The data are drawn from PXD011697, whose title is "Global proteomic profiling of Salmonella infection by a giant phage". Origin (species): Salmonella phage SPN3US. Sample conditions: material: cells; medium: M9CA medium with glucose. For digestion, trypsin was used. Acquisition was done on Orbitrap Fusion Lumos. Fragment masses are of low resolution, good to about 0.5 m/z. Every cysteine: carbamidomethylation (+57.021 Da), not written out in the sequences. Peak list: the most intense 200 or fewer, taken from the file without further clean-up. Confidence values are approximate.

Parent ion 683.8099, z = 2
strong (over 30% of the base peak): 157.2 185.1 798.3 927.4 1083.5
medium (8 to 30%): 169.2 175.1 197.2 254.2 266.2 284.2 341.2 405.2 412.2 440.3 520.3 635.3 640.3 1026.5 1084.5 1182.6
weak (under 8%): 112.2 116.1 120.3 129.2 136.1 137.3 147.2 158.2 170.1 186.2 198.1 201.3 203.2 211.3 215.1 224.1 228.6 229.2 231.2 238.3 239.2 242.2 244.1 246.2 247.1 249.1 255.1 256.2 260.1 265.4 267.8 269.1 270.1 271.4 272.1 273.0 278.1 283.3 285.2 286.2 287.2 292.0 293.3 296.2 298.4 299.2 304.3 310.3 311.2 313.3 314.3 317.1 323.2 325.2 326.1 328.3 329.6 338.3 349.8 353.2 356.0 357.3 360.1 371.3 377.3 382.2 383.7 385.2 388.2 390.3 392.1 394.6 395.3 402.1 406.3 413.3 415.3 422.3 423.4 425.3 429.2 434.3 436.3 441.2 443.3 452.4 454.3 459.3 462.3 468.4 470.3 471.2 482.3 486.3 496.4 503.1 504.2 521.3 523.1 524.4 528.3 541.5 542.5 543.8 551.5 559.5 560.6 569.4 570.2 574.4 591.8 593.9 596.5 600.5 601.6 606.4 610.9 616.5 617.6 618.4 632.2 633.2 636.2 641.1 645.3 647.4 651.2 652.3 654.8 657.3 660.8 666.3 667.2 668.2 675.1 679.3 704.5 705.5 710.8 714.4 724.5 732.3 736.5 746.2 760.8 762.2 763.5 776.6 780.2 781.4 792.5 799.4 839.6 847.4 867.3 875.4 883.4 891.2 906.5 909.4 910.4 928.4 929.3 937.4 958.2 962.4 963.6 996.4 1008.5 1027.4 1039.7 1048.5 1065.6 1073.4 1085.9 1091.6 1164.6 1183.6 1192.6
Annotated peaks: 175.1: y1; 405.2: y3; 520.3: y4; 635.3: y5; 798.3: y6; 927.4: y7; 1026.5: y8; 1083.5: y9; 1182.6: y10; 640.3: y11^2; 185.1: b2; 284.2: b3; 341.2: b4; 440.3: b5; 569.4: b6; 909.4: y7-18; 266.2: b3-18; 422.3: b5-18; 157.2: a2; 256.2: a3; 313.3: a4; 412.2: a5; 406.3: y3 13C; 423.4: b5-18 13C; 441.2: b5 13C; 521.3: y4 13C; 570.2: b6 13C; 636.2: y5 13C; 799.4: y6 13C; 910.4: y7-18 13C; 928.4: y7 13C; 1027.4: y8 13C; 1084.5: y9 13C; 1183.6: y10 13C
Top candidate: SPVGVEYDDTER, probability 99%
Modifications: none | Molecular formula: C57H87N15O24 | Precursor error: +0.3 ppm | Matched intensity: 76% | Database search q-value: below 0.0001 | Protein match: Putative major capsid protein (SPN3US_0075, G5DEG8) | Organism: Salmonella phage | Neutral mass: 1365.605 Da | Residues the ladder does not order: T10-E11